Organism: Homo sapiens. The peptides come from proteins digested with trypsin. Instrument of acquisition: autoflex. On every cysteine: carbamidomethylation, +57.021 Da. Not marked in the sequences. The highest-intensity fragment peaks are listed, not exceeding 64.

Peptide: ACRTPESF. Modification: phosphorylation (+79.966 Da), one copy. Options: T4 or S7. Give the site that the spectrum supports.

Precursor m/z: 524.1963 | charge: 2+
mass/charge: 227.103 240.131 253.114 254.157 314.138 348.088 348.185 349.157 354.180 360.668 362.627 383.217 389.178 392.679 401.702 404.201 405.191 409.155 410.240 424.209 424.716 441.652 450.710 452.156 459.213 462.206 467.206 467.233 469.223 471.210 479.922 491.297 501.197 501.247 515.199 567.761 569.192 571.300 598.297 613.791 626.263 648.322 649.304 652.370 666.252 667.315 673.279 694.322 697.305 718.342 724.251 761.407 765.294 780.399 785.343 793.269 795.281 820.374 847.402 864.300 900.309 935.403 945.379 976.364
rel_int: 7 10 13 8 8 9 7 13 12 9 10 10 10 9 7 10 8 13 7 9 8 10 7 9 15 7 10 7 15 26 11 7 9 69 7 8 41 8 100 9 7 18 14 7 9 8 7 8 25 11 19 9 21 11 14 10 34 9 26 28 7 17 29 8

The modification is located at T4, i.e. ACRT(+79.97)PESF. ion(s): y2 at 253.114, b4 at 569.192 and b6 at 795.281 | fits: T4 | does not fit: S7.

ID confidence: confident
Interpreted peaks:
y2: 253.114
y7: 976.364
b4: 569.192
b5: 666.252
b6: 795.281
y6-98: 718.342
b4-98: 471.210
b6-98: 697.305
b6-98(2+): 349.157
b7-18: 864.300
b7-98(2+): 392.679
prec-18(2+): 515.199
int. PES: 314.138